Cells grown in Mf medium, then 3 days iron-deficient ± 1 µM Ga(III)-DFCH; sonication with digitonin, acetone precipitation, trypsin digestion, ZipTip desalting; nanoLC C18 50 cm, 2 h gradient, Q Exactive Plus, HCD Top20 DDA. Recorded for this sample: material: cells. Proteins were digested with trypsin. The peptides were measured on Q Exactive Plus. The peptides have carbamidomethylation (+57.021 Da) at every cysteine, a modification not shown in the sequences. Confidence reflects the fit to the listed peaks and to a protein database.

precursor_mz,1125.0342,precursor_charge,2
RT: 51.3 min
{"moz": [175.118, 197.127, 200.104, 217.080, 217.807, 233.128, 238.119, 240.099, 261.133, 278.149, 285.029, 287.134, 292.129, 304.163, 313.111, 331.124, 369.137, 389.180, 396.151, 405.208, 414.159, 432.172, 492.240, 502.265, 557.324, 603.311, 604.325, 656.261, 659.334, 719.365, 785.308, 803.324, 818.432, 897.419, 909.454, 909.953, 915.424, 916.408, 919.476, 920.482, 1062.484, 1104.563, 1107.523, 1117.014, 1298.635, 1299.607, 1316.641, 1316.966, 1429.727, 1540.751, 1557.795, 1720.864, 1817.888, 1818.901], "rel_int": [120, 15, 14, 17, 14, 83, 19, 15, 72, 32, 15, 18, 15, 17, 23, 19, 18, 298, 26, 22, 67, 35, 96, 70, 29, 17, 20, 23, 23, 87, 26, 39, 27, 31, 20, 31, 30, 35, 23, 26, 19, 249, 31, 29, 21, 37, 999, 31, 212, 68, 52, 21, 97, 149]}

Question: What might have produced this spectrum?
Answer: ESNTPYQLPDGQTVNLSTER
Estimated probability: 0.99

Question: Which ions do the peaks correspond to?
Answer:
y12: 1316.641
int. PYQ: 389.180
y10: 1104.563
y13: 1429.727
y16 iso1: 1818.901
y1: 175.118
y16: 1817.888
y4: 492.240
y6: 719.365
int. PYQL: 502.265
y14-NH3: 1540.751
b4-H2O: 414.159
y14: 1557.795
b7-NH3: 803.324
y12-NH3: 1299.607
b8-NH3: 916.408
b4: 432.172
y16(2+) iso1: 909.953
b8-H2O: 915.424
y7: 818.432
y8 iso1: 920.482
y8: 919.476
b3-H2O: 313.111
y3: 405.208
y12-H2O: 1298.635
y15: 1720.864
y16(2+): 909.454
b3: 331.124
y2-NH3: 287.134
b2: 217.080
y2: 304.163
int. YQ: 292.129

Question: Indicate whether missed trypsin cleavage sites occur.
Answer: The peptide contains none.

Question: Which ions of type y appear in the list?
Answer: y1, y2, y3, y4, y6, y7, y8, y10, y12, y13, y14, y15 and y16.

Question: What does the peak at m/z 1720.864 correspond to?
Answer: The identity of the m/z 1720.864 peak is y15: the last 15 residues (YQLPDGQTVNLSTER), charge 1+.